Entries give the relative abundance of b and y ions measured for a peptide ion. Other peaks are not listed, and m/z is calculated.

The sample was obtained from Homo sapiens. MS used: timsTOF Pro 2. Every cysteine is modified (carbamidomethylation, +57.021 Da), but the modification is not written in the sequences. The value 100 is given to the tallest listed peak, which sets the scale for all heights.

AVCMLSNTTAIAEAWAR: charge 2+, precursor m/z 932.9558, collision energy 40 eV
331.143 68 b3
432.235 74 y3
462.184 52 b4
503.272 69 y4
575.268 69 b5
632.315 43 y5
662.300 46 b6
703.352 70 y6
776.343 48 b7
816.436 47 y7
877.391 72 b8
887.473 37 y8
988.521 100 y9
1049.475 46 b10
1089.569 48 y10
1162.559 40 b11
1203.612 28 y11
1290.644 67 y12
1403.728 41 y13
1433.676 24 b14
1619.756 16 b15

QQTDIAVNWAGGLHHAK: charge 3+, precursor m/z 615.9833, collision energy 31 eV
360.201 77 y7 2+
473.199 74 b4
488.759 100 y9 2+
492.268 32 y4
545.781 87 y10 2+
595.315 75 y11 2+
605.352 60 y5
630.833 76 y12 2+
657.320 36 b6
662.373 59 y6
687.375 83 y13 2+
719.395 44 y7
744.889 55 y14 2+
756.389 18 b7
790.432 37 y8
795.413 47 y15 2+
976.511 46 y9
1090.554 32 y10
1189.623 60 y11
1260.660 14 y12

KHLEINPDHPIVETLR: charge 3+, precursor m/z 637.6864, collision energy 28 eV
389.251 79 y3
542.780 100 b9 2+
617.362 66 y5
730.446 73 y6
761.904 61 b13 2+
766.907 75 y13 2+
823.449 97 y14 2+
827.499 89 y7
891.979 91 y15 2+
947.495 50 b8

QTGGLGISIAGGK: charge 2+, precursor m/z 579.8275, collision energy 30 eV
332.193 75 y4
532.309 97 y6
645.393 54 y7
702.414 100 y8
815.499 84 y9
929.541 54 y11
1030.589 40 y12